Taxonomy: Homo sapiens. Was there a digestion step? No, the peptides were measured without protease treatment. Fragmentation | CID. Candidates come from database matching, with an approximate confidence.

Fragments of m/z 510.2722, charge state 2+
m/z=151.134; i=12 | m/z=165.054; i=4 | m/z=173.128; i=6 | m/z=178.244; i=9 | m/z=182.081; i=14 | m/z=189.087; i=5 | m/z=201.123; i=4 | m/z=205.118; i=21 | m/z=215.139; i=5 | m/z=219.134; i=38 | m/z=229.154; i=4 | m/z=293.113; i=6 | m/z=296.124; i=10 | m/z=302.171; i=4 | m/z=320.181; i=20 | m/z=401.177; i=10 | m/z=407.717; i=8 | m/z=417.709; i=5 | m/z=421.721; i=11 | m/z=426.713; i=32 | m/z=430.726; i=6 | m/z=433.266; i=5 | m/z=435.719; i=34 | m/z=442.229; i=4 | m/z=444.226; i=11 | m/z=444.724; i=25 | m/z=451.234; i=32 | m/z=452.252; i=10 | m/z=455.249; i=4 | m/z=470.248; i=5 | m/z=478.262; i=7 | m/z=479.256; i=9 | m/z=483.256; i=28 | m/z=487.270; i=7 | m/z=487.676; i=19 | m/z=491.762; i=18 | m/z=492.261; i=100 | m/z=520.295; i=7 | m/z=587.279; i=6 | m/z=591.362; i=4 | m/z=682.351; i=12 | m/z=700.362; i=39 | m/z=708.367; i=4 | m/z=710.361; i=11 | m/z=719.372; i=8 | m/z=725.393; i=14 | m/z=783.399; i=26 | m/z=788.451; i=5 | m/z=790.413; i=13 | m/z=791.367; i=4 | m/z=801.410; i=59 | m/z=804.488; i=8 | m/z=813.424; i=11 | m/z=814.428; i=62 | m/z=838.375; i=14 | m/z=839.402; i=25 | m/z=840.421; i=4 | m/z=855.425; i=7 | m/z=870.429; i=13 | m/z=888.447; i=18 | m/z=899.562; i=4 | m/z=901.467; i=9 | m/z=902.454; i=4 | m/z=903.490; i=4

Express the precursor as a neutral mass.
1018.530 Da = 2 × (m/z − 1.00728).

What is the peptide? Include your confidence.
1) ERDVSLTSL - 99%

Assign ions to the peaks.
y2	219.134
y3	320.181
y4	433.266
y5	520.295
b3	401.177
b5	587.279
b6	700.362
b7	801.410
b8	888.447
b8^2	444.724
y2-H2O	201.123
y3-H2O	302.171
b6-H2O	682.351
b7-H2O	783.399
b8-H2O	870.429
b8-H2O^2	435.719

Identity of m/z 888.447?
Identity of m/z 888.447: b8 - the first 8 residues (ERDVSLTS), charge 1+.

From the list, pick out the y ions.
y2, y3, y4 and y5.

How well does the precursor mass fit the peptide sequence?
Theoretical m/z 510.2720; mass error +0.4 ppm.